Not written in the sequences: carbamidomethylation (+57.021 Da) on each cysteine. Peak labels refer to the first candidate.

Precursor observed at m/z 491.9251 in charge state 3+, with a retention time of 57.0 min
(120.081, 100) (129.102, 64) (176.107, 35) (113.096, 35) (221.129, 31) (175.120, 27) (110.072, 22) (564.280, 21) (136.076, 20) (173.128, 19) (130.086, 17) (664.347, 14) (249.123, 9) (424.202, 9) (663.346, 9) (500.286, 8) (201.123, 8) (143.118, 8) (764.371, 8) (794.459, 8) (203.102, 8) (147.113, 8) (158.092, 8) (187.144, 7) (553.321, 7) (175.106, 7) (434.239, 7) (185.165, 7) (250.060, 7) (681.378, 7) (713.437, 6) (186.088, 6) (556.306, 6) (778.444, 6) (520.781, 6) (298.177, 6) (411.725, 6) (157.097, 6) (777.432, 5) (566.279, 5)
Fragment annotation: {"175.120": "y1", "553.321": "y4", "681.378": "y5", "794.459": "y6", "520.781": "y8^2", "556.306": "y9^2", "249.123": "b2", "158.092": "y1-NH3", "664.347": "y5-NH3", "777.432": "y6-NH3", "221.129": "a2", "186.088": "internal NA", "110.072": "H immonium", "120.081": "F immonium"}
Peptide: FTNAVM[Oxidation]LQQHIR (very strong, 99%)
Modified residues: oxidation on M6
Bonds covered: 7 of 11
Protein match: Sal-like protein 4 (Sall4, Q8BX22)
Location: 642-653
Species: Mus musculus
Precursor neutral mass: 1472.753 Da
Order not shown by the fragments: F1-T2, V5-M6, Q9-I11

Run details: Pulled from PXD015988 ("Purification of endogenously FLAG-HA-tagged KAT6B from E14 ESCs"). Biological source: Mus musculus. Conditions of this sample: strain: E14 embryonic stem cells; material: nuclear extract; genotype: endogenous N-terminal FLAG-HA-tagged Kat6b; treatment: FLAG affinity purification, bait KAT6B; extract: anti-FLAG pull-down eluate, in-gel trypsin digest. Enzyme used for proteolysis: trypsin. MS/MS on Orbitrap Fusion Lumos, fragmentation by HCD.